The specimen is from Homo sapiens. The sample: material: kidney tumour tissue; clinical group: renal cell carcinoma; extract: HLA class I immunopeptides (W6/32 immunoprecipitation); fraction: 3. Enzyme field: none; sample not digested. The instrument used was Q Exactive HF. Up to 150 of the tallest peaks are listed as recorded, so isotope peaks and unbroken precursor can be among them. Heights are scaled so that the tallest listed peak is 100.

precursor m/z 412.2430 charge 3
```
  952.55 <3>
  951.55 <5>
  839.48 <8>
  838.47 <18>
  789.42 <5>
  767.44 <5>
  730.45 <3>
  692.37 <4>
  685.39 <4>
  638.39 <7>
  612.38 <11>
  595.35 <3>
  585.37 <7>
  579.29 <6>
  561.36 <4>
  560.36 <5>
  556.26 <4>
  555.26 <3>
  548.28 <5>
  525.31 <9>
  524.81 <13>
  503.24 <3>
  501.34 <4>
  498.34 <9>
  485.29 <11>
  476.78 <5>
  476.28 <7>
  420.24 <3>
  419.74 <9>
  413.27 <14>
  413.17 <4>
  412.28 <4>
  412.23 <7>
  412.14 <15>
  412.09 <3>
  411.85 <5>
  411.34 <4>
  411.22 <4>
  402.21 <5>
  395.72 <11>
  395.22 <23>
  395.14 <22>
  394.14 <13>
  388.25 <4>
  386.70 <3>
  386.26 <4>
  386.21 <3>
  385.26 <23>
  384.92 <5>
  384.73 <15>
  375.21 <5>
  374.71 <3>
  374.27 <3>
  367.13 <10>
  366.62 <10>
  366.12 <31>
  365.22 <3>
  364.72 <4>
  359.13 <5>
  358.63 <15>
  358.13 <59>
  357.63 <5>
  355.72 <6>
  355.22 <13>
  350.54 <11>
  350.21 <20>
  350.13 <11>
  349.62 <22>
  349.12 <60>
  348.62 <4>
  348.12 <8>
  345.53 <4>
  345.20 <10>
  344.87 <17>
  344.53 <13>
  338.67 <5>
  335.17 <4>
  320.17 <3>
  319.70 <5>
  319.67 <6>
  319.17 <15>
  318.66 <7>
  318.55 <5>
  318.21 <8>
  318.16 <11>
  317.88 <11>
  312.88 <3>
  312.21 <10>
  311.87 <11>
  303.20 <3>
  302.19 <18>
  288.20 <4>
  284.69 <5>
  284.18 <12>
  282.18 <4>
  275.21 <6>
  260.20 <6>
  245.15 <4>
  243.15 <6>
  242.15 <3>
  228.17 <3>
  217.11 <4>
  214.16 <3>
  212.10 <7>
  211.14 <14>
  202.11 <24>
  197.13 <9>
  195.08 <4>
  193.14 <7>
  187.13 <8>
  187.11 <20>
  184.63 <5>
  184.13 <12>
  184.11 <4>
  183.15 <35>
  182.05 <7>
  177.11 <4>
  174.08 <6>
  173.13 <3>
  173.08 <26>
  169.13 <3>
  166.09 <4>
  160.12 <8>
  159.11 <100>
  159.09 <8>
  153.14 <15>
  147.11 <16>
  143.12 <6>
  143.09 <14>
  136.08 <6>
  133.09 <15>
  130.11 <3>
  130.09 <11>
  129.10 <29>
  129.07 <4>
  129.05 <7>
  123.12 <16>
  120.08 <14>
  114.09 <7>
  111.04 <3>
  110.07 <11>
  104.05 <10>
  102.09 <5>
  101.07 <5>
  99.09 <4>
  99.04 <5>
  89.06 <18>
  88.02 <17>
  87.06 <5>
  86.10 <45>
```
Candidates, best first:
* SVPLAEHLQIK 0.99
Modified residues: none | Elemental formula: C56H95N15O16 | Explained intensity: 27% | Source protein: Uveal autoantigen with coiled-coil domains and ankyrin repeats (UACA, Q9BZF9) | Location: 1163-1173 | Species: Homo sapiens | Precursor neutral mass: 1233.707 Da | Order not shown by the fragments: S1-V2
Fragment ions:
86.10 imm L/I
101.07 imm Q
110.07 imm H
129.10 y1-H2O
130.09 y1-NH3
130.11 y1-H2O M+1
147.11 y1
159.11 a2
160.12 a2 M+1
187.11 b2
260.20 y2
282.18 internal PLA
319.70 y5^2
350.21 y9^3
350.54 y9^3 M+1
388.25 y3
411.22 internal PLAE
419.74 y7^2
420.24 y7^2 M+1
476.28 y8^2
476.78 y8^2 M+1
501.34 y4
524.81 y9^2
525.31 y9^2 M+1
548.28 internal PLAEH
638.39 y5
767.44 y6
838.47 y7
839.48 y7 M+1
951.55 y8
952.55 y8 M+1